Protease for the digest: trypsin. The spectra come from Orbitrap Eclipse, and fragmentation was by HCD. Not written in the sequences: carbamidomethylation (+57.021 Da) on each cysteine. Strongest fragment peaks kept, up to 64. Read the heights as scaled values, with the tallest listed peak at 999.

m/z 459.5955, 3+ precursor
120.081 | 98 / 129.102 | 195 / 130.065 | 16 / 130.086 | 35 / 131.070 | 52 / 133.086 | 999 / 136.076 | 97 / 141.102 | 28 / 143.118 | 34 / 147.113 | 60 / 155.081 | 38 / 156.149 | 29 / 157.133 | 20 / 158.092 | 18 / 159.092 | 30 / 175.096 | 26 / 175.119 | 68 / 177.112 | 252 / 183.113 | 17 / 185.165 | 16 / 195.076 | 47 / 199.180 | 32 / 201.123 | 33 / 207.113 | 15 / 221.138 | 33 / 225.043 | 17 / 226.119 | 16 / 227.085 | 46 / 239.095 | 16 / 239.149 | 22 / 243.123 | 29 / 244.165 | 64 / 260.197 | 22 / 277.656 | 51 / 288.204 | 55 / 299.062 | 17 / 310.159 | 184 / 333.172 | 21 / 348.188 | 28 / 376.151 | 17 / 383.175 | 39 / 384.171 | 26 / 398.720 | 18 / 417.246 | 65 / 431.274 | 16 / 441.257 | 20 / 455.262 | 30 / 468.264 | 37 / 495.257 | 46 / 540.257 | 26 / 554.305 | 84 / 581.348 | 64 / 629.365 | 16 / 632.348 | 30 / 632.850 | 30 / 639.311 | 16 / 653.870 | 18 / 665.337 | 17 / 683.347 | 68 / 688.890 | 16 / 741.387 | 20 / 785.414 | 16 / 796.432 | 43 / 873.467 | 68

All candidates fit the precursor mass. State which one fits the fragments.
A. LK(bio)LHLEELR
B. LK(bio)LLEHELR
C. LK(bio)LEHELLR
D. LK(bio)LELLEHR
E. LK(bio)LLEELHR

B fits best.

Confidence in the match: high, 90%
Fragment annotation:
ion	m/z
y1-NH3	158.092
y1	175.119
y4^2	277.656
y2	288.204
y5-H2O^2	333.172
y6^2	398.720
y3	417.246
y7^2	455.262
b2	468.264
y4	554.305
b3	581.348
y8^2	632.348
y8^2+i	632.850
y5-H2O	665.337
y5	683.347
prec^2	688.890
y6	796.432